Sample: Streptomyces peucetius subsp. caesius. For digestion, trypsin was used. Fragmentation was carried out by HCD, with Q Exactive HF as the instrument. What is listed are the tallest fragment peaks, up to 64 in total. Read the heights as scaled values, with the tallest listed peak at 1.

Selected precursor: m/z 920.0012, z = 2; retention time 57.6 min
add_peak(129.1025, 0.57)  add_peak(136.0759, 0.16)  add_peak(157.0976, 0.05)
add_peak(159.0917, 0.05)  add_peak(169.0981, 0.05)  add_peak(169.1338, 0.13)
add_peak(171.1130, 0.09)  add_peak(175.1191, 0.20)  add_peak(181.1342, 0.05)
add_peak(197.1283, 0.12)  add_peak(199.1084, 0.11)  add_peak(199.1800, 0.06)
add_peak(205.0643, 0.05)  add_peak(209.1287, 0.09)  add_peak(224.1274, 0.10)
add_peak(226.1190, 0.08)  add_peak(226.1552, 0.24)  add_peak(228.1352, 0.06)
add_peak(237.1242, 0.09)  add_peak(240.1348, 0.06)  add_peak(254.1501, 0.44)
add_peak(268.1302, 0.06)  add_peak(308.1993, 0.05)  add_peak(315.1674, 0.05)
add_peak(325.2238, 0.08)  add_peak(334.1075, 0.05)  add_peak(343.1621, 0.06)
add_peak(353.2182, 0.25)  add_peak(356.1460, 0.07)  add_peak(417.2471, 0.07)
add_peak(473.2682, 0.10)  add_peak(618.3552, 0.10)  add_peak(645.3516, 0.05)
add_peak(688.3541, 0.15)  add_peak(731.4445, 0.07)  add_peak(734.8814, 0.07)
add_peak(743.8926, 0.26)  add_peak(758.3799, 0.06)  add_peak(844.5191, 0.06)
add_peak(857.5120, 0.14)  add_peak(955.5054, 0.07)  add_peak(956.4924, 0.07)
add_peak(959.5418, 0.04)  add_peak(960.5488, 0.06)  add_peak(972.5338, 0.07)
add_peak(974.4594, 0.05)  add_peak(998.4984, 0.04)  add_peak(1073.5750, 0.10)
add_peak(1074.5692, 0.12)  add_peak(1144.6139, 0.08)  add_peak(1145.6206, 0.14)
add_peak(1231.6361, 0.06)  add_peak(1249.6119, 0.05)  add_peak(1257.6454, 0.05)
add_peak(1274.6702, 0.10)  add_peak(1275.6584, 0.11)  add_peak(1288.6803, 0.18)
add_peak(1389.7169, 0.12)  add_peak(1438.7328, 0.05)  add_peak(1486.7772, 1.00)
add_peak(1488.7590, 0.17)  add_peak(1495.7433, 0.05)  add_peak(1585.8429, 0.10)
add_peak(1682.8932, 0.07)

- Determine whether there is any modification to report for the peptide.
  Yes. Present: carbamidomethylation on the N-terminus.

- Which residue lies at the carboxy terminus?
  Arginine, i.e. R.

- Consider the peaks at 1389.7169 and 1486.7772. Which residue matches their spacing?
  Peak-to-peak difference 97.0603; matches proline (P), residue mass 97.0528.

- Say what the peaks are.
  y1 +R (175.1191) | y3 +LE (417.2471) | y5 +VE (645.3516) | y7 +LV (857.5120) | y8 +D (972.5338) | y9 +T (1073.5750) | y10 +A (1144.6139) | y11 +S (1231.6361) | y12 +G (1288.6803) | y13 +T (1389.7169) | y14 +P (1486.7772) | y14^2 (743.8926) | y15 +V (1585.8429) | y16 +P (1682.8932) | b1 +(+57.02)-V (157.0976) | b2 +P (254.1501) | b3 +V (353.2182) | y8-NH3 (955.5054) | y14-H2O^2 (734.8814) | a1 (129.1025) | a2 (226.1552) | a3 (325.2238) | internal PV-CO (169.1338) | internal PT-CO (171.1130) | internal PV (197.1283) | internal PT (199.1084) | internal PTGS (343.1621) | y9+i (1074.5692)

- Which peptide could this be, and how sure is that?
  (+57.02)-VPVPTGSATDLVVELER
Posterior probability: 0.85

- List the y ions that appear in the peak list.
  y1, y3, y5, y7, y8, y9, y10, y11, y12, y13, y14, y15 and y16.

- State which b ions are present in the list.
  b1, b2 and b3.